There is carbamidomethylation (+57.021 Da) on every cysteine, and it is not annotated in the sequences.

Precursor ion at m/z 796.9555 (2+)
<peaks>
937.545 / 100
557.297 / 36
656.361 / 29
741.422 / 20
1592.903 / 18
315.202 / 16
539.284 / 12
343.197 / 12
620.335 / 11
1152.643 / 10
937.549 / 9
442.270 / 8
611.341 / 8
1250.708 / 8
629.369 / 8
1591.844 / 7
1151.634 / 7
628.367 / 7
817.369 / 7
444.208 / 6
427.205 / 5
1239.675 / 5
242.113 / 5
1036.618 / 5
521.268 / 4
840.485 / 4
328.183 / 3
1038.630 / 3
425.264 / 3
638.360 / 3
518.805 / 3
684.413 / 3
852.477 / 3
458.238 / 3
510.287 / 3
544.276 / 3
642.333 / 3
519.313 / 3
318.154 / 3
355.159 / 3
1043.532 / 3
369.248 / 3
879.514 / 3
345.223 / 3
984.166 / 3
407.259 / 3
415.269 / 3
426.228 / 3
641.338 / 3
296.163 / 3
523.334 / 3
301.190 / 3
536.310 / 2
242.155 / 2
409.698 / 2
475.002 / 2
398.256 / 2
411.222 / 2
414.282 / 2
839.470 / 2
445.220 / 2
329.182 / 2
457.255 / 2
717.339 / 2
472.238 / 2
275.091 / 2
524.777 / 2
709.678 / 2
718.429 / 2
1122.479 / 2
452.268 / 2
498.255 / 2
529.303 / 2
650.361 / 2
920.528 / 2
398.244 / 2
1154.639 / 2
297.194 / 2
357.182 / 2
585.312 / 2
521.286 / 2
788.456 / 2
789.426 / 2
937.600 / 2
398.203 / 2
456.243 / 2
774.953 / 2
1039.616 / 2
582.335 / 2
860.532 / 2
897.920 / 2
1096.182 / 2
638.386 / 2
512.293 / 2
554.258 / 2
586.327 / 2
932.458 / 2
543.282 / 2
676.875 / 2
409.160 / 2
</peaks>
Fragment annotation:
- 315.202: a_4
- 343.197: b_4
- 345.223: y_3
- 411.222: int(VDVP)
- 442.270: b_5
- 518.805: y_10++
- 539.284: b_6-H2O
- 557.297: b_6
- 628.367: a_7
- 638.360: b_7-H2O
- 656.361: b_7
- 684.413: y_6
- 741.422: y_7
- 788.456: prec-NH3++
- 840.485: y_8
- 852.477: b_9
- 920.528: y_9-NH3
- 937.545: y_9
- 1036.618: y_10
- 1151.634: y_11
- 1152.643: y_11 M+1
- 1250.708: y_12
- 1592.903: prec
Rank 1: TGAIVDVPVGPELLGR, 0.99
Modifications: none
Calculated mass: 1591.8934 Da
Precursor neutral mass: 1591.896 Da
Order not shown by the fragments: T1-I4, P11-L13, L14-R16

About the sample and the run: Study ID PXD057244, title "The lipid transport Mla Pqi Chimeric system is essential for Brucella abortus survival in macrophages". The biological material was derived from Brucella abortus. The sample: material: cell lysate; extract: Strep-tag affinity pull-down of MpcA (MagStrep XT beads). The peptides result from digestion with trypsin. Mass spectrometer used: timsTOF Pro.